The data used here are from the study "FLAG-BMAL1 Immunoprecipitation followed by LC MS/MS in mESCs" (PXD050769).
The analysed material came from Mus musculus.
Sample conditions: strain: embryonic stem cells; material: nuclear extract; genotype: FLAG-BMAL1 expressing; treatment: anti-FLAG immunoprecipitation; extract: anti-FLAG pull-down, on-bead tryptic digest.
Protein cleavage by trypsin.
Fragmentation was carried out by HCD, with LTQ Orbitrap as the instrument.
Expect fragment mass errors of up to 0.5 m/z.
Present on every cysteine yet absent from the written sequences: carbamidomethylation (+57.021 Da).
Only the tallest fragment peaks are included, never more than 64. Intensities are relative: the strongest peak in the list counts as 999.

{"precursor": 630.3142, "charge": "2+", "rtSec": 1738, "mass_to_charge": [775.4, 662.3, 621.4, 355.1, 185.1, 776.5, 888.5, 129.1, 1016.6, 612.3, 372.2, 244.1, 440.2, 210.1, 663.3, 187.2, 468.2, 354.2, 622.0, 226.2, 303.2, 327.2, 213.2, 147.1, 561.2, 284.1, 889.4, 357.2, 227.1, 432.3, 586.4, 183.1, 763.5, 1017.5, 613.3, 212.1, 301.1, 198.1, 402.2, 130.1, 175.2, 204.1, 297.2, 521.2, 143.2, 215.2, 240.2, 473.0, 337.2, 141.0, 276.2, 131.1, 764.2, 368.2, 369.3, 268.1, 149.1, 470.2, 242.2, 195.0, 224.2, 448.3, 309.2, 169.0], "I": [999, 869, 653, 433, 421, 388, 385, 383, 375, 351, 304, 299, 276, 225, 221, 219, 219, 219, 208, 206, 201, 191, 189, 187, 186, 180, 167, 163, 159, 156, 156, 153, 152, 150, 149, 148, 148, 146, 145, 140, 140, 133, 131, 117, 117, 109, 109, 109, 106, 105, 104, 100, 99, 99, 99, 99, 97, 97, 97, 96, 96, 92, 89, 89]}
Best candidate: QDGAILTEEGAR 99%
Formula: C51H86N16O21
Calculated monoisotopic mass: 1258.6153 Da
Precursor error: -1.2 ppm
Explained intensity: 51%
Bonds covered: 9 of 11
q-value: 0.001
Precursor neutral mass: 1258.614 Da
Explained peaks: 775.4 is y7, 662.3 is y6, 621.4 is prec-H2O++, 355.1 is b4-NH3, 776.5 is y7 isotope, 888.5 is y8, 1016.6 is y10, 372.2 is b4, 244.1 is b2, 663.3 is y6 isotope, 468.2 is b5-NH3, 354.2 is b4-H2O, 226.2 is b2-H2O, 303.2 is y3, 561.2 is y5, 284.1 is b3-NH3, 889.4 is y8 isotope, 432.3 is y4, 1017.5 is y10 isotope, 301.1 is b3, 175.2 is y1